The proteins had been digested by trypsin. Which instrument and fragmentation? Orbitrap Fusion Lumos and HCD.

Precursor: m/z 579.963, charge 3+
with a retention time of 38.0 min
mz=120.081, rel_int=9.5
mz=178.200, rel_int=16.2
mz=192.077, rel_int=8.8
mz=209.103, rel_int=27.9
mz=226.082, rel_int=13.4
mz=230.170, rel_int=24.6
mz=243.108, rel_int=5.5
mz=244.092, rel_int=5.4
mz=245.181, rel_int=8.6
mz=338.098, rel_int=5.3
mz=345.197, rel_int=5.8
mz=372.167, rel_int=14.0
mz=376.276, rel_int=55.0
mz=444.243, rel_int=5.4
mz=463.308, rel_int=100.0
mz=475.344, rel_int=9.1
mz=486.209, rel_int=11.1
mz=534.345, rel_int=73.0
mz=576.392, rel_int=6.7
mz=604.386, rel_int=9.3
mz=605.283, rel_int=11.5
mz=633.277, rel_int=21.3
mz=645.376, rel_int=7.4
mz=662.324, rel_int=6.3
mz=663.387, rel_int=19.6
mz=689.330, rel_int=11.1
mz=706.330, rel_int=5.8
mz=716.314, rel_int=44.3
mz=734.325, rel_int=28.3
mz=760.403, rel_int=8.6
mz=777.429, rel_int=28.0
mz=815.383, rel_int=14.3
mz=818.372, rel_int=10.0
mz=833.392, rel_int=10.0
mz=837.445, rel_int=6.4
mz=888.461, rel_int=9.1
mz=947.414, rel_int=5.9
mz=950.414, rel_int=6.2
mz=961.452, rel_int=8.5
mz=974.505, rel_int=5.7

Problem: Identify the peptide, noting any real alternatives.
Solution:
  AHYGGFTVQNEASK(+229.16) (confident)

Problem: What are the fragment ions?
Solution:
  463.31 y2
  534.35 y3
  376.28 y1
  716.31 b7-H2O
  734.33 b7
  777.43 y5
  209.10 b2
  230.17 whole tag
  633.28 b6
  663.39 y4
  815.38 b8-H2O
  372.17 b3
  226.08 int NE-H2O
  605.28 a6
  486.21 b5
  833.39 b8
  120.08 Imm-F
  888.46 y6-NH3
  760.40 y5-NH3
  961.45 b9
  645.38 y4-H2O
  706.33 a7
  243.11 int QN
  244.09 int NE
  444.24 y6-H2O^2+

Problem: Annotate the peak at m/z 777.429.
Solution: For m/z 777.429, the assignment is y5: the last 5 residues (NEASK), charge 1+.

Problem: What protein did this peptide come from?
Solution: Fibrinogen beta chain (Fgb, Q8K0E8), residues 344 to 357.